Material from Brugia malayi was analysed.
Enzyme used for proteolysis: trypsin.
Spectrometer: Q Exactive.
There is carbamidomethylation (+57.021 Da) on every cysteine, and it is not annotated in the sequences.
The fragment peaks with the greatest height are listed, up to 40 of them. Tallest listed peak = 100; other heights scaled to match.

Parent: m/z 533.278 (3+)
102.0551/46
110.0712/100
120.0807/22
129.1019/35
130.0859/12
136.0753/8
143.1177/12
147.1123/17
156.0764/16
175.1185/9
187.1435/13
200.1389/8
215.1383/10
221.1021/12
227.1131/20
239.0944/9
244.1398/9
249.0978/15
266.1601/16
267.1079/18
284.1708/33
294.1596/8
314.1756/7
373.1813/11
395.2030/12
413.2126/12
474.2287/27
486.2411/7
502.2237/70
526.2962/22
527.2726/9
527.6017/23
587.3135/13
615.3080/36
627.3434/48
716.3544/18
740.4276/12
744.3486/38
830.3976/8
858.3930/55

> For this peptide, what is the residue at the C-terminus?
Lysine [K].

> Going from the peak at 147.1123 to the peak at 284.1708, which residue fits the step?
A residue mass of 137.0589, that of histidine (H), matches the observed gap of 137.0585.

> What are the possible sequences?
1. SREELENLTIEHK [99%]

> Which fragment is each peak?
147.1123,y1
284.1708,y2
413.2126,y3
526.2962,y4
627.3434,y5
314.1756,y5(2+)
740.4276,y6
244.1398,b2
373.1813,b3
502.2237,b4
615.3080,b5
744.3486,b6
858.3930,b7
486.2411,b8(2+)
129.1019,y1-18
130.0859,y1-17
266.1601,y2-18
395.2030,y3-18
227.1131,b2-17
474.2287,a4
587.3135,a5
716.3544,a6
830.3976,a7
527.2726,parent-18(3+)
527.6017,parent-17(3+)
187.1435,int(LT-28)
215.1383,int(LT)
249.0978,int(EH-18)
267.1079,int(EH)
102.0551,imm. E
110.0712,imm. H

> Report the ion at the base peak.
The m/z 110.0712 peak is imm. H, meaning the immonium ion of histidine.

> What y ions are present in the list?
y1, y2, y3, y4, y5 and y6.